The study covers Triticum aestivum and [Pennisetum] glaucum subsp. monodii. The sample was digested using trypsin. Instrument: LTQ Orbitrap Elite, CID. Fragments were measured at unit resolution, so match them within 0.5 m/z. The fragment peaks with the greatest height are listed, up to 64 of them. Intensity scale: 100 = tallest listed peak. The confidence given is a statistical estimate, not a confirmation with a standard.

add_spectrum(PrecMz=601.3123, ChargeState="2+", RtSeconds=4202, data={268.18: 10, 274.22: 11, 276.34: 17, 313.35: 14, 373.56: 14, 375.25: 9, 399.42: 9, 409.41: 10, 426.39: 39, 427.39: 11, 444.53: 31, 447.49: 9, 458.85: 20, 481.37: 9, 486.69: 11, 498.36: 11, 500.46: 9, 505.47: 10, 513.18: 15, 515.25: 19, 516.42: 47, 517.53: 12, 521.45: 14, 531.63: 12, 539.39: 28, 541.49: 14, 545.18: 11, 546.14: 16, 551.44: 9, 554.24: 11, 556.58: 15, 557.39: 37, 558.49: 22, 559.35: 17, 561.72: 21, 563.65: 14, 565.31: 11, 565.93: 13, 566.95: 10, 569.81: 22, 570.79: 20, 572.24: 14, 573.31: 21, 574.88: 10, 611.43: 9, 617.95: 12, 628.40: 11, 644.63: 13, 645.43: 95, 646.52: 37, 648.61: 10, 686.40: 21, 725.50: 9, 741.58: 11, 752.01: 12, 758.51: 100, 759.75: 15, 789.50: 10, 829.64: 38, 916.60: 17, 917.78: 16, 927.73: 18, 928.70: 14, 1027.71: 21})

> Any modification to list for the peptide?
None.

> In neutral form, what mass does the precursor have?
(m/z − 1.00728) × 2 = 1200.610 Da.

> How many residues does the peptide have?
A total of 11 residues.

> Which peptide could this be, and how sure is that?
1. GDLSAIENQVR (0.99)

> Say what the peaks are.
268.18 is b3-H2O; 274.22 is y2; 426.39 is b5-H2O; 427.39 is b5-H2O+i; 458.85 is y8²⁺; 498.36 is y4-H2O; 516.42 is y4; 517.53 is y4+i; 539.39 is b6-H2O; 557.39 is b6; 628.40 is y5-NH3; 645.43 is y5; 646.52 is y5+i; 686.40 is b7; 758.51 is y6; 829.64 is y7; 916.60 is y8